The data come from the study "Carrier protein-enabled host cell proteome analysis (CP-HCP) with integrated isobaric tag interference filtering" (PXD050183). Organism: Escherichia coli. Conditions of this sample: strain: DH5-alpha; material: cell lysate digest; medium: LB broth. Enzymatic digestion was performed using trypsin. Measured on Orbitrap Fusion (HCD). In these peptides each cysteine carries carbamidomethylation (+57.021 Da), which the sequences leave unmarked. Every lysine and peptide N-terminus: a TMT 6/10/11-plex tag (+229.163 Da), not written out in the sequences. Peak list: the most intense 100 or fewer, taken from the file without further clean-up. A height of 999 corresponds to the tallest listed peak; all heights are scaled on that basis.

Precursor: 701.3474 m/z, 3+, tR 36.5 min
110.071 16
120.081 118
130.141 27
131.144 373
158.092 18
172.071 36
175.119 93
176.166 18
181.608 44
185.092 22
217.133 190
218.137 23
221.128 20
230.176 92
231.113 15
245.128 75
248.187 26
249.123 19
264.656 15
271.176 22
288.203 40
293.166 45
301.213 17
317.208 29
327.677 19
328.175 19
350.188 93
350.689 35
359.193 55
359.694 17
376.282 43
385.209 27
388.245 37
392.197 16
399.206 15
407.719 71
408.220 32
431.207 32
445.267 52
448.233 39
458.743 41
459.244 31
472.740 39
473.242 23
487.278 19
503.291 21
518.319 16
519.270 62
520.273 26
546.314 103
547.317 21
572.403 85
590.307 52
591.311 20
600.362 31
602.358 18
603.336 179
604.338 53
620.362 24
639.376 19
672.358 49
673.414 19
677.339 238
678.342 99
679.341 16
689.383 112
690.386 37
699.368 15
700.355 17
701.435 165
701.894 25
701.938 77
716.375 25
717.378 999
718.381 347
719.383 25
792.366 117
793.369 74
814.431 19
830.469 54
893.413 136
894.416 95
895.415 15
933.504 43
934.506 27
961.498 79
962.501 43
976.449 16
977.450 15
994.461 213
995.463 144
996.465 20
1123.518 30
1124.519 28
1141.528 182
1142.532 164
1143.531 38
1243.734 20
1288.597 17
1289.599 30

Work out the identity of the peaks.
y1 +R (175.119), y2 +L (288.203), y3 +C (448.233), y4 +A (519.270), y5 +A (590.307), y6 +S (677.339), y7 +D (792.366), y8 +T (893.413), y9 +T (994.461), y10 +F (1141.528), y11 +F (1288.597), b5 (603.336), b6 +N (717.378), b7 +P (814.431), b8 +F (961.498), y1-NH3 (158.092), y2-NH3 (271.176), y3-NH3 (431.207), y9-H2O (976.449), y10-H2O (1123.518), b6-H2O (699.368), a8 (933.504), int GN (172.071), int PF-CO (217.133), int FT-CO (221.128), int FT-H2O (231.113), int PF (245.128), int FT (249.123), int PFF (392.197), imm. F (120.081), tag reporter (130.141), tag reporter (131.144), int PF-CO 13C (218.137), y4 13C (520.273), y5 13C (591.311), b5 13C (604.338), y6 13C (678.342), y6 13C2 (679.341), b6 13C (718.381), b6 13C2 (719.383), y7 13C (793.369), y8 13C (894.416), y8 13C2 (895.415), a8 13C (934.506), b8 13C (962.501), y9-H2O 13C (977.450), y9 13C (995.463), y9 13C2 (996.465), y10-H2O 13C (1124.519), y10 13C (1142.532), y10 13C2 (1143.531)

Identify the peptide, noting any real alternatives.
SAGTGNPFFTTDSAACLR [99%]